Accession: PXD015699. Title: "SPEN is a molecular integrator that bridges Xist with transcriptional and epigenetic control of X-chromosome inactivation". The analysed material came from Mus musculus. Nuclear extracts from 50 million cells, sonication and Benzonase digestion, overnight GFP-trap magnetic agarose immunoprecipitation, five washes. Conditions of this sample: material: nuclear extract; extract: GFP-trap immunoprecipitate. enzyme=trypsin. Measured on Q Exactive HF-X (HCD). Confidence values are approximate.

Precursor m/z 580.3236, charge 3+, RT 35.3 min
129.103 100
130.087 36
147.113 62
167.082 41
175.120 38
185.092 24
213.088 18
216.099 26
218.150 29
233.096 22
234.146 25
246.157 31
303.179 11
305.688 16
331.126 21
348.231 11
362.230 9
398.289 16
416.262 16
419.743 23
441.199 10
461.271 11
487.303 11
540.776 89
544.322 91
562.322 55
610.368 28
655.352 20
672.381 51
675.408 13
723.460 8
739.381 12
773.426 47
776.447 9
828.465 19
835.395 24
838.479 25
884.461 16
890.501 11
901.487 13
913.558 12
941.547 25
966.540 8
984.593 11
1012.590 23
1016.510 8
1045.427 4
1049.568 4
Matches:
1) RKLPDLDQTQGALQR | 99%
Chemical formula: C73H127N25O24
Protein's organism: Mus musculus
Annotated peaks: 175.120 -> y1, 303.179 -> y2, 305.688 -> b5^2, 362.230 -> b6^2, 398.289 -> b3, 416.262 -> y3, 419.743 -> b7^2, 441.199 -> int PDLD, 487.303 -> y4, 544.322 -> y5, 610.368 -> b5, 655.352 -> y6-NH3, 672.381 -> y6, 773.426 -> y7, 838.479 -> b7, 884.461 -> y8-NH3, 901.487 -> y8, 966.540 -> b8, 1016.510 -> y9, 1049.568 -> b9-H2O
Apparently also in the isolation window: EMTNDEKNTITNLSK (3+, m/z 579.95): 147.113 -> y1, 234.146 -> y2, 461.271 -> y4, 562.322 -> y5, 675.408 -> y6, 776.447 -> y7, 890.501 -> y8